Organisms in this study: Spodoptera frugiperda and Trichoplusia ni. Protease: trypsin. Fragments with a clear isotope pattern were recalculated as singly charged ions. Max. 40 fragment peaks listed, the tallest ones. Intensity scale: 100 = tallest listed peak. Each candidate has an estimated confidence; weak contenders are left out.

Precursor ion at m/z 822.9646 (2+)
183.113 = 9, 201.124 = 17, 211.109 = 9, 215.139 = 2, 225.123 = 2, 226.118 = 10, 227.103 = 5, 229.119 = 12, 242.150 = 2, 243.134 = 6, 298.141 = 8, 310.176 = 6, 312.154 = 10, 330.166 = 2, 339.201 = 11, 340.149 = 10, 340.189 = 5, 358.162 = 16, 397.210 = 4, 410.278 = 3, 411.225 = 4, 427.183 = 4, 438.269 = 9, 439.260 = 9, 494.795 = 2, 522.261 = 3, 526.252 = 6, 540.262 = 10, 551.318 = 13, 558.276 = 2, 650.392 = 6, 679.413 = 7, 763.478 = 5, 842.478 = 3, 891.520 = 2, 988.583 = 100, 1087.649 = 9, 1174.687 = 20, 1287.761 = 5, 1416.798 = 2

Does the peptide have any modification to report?
No, none.

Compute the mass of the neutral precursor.
Neutral mass: 1643.915 Da; formula: (m/z − 1.00728) × 2.

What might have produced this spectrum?
EVELSVPQLVLQYK
Certainty: 99%

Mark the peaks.
310.176 = y2, 551.318 = y4, 650.392 = y5, 763.478 = y6, 891.520 = y7, 988.583 = y8, 494.795 = y8++, 1087.649 = y9, 1174.687 = y10, 1287.761 = y11, 1416.798 = y12, 229.119 = b2, 358.162 = b3, 558.276 = b5, 211.109 = b2-H2O, 340.149 = b3-H2O, 540.262 = b5-H2O, 201.124 = a2, 330.166 = a3, 215.139 = internal EL-CO, 225.123 = internal EL-H2O, 226.118 = internal PQ, 242.150 = internal QL, 243.134 = internal EL, 339.201 = internal PQL, 438.269 = internal VPQL, 679.413 = internal PQLVLQ

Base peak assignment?
The m/z 988.583 peak is y8, meaning the last 8 residues (PQLVLQYK), charge 1+.

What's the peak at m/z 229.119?
The m/z 229.119 peak is b2, meaning the first 2 residues (EV), charge 1+.

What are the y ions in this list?
y2, y4, y5, y6, y7, y8, y9, y10, y11 and y12.

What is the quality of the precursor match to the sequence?
Error in ppm: +0.7 (calculated m/z 822.9640).